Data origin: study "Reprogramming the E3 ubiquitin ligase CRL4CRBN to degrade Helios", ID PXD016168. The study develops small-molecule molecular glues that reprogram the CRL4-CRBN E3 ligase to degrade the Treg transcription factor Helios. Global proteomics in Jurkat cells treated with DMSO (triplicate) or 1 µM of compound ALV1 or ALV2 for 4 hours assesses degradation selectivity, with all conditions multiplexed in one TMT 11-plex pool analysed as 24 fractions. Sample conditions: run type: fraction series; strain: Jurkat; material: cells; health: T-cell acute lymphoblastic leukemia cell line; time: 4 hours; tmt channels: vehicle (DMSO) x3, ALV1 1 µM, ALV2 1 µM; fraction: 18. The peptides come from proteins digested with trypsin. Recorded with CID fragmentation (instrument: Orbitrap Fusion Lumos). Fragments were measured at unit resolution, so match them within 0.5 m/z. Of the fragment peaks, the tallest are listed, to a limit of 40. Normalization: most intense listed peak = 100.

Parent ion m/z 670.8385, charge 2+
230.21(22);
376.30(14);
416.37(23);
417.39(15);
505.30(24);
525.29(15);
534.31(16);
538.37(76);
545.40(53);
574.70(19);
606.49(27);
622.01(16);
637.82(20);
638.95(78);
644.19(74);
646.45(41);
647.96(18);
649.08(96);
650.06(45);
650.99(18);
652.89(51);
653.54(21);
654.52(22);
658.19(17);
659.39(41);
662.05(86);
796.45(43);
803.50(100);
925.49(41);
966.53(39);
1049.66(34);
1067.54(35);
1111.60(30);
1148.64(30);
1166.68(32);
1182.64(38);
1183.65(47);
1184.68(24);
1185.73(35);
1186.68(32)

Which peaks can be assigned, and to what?
803.50 b4+ | 662.05 precursor-H2O++ | 538.37 y4+ | 545.40 b2+ | 796.45 y6+ | 925.49 y7+ | 646.45 a3+ | 966.53 b5+ | 1067.54 b6+ | 1166.68 b7+ | 1148.64 b7-H2O+ | 416.37 b1+

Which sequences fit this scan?
[TMT6plex]-WEEEYTVR
Assignment confidence: 0.99
Also possible: n/a

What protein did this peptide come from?
Non-homologous end joining factor IFFO1 (IFFO1, Q0D2I5), residues 259 to 266.

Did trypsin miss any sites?
None.

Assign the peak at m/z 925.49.
mz=925.49; ion=y7+; description=the last 7 residues (EEEYTVR), charge 1+